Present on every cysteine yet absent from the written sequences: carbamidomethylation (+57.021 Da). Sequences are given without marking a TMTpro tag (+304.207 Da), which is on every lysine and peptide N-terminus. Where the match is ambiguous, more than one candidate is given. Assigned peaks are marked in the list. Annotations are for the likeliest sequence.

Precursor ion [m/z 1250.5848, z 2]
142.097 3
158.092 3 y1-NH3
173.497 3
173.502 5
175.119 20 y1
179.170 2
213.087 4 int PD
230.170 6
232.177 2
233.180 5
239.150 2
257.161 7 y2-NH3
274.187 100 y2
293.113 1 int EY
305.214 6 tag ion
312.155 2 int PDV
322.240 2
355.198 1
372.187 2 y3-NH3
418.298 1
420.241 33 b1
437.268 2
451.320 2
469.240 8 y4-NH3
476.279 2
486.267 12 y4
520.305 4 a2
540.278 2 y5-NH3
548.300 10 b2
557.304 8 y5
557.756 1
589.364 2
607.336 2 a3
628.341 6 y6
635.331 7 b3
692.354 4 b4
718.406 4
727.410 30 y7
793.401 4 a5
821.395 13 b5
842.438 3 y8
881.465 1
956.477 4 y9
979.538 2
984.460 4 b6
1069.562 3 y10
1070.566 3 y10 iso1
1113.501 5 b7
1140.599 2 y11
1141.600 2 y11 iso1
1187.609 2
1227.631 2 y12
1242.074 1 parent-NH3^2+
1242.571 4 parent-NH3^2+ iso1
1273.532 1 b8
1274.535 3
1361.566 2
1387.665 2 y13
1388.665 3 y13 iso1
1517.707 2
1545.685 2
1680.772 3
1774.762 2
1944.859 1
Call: DQSGEYECSALNDVAAPDVR
Confidence: 99%
Mods: only the fixed ones | Monoisotopic mass: 2499.1508 Da | Intensity explained: 83% | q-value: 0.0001 | Protein: Opioid-binding protein/cell adhesion molecule (Opcml, P32736) | Measured neutral mass: 2499.155 Da | Order taken from the database: P17-D18

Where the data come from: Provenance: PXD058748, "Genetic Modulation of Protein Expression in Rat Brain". Sample: Rattus norvegicus. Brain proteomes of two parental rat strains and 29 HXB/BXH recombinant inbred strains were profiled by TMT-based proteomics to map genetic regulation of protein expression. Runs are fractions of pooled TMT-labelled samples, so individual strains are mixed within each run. The proteins were cleaved with trypsin. Spectra from Orbitrap Fusion, fragmentation method HCD.